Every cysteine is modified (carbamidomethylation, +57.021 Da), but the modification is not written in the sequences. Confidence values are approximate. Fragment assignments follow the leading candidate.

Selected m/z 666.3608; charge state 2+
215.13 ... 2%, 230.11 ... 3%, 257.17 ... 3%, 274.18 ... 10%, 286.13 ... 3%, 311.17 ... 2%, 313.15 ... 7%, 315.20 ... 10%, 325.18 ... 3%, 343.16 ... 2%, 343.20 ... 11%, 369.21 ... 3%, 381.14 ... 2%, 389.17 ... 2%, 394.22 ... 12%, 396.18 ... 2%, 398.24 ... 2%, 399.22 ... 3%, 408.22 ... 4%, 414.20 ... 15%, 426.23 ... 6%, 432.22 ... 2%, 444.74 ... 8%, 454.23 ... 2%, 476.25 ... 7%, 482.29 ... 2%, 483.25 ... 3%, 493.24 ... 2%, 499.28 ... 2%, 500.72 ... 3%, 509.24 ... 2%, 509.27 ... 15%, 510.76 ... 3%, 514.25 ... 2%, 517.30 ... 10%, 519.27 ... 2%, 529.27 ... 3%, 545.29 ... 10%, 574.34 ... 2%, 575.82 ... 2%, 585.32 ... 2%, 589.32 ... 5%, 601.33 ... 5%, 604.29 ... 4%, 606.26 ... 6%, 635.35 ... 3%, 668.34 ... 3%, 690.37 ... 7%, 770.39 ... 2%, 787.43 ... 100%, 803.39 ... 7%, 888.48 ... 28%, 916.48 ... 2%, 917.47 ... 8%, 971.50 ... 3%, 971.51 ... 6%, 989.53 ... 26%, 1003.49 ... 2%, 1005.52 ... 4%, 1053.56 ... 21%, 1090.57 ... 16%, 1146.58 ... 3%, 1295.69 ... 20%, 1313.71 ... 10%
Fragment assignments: [(274.18, "y2"), (315.20, "a4"), (325.18, "b4-H2O"), (343.20, "b4"), (394.22, "y7++"), (399.22, "PTIS internal"), (426.23, "b5-H2O"), (444.74, "y8++"), (476.25, "y4"), (514.25, "PTISD internal"), (517.30, "a6"), (545.29, "b6"), (589.32, "y5"), (690.37, "y6"), (787.43, "y7"), (888.48, "y8"), (971.51, "y9-H2O"), (989.53, "y9"), (1090.57, "y10")]
Plausible peptides:
1) GAITTTPTISDVR, probability 0.99
Chemical formula: C56H98N16O21
Mass error: -1.6 ppm
Matched intensity: 58%
Cleavages seen: 8 of 12
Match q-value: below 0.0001
Source protein: TonB-dependent outer membrane receptor ChvT (chvT, A0A0H3CCA6)
Protein positions: 461-473
Protein's organism: Caulobacter vibrioides
Peptide ends: one end was not made by the enzyme

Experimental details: Source species: Caulobacter vibrioides NA1000. The sample: strain: NA1000; medium: PYE. Digestion protease: trypsin. Data were collected on timsTOF Pro.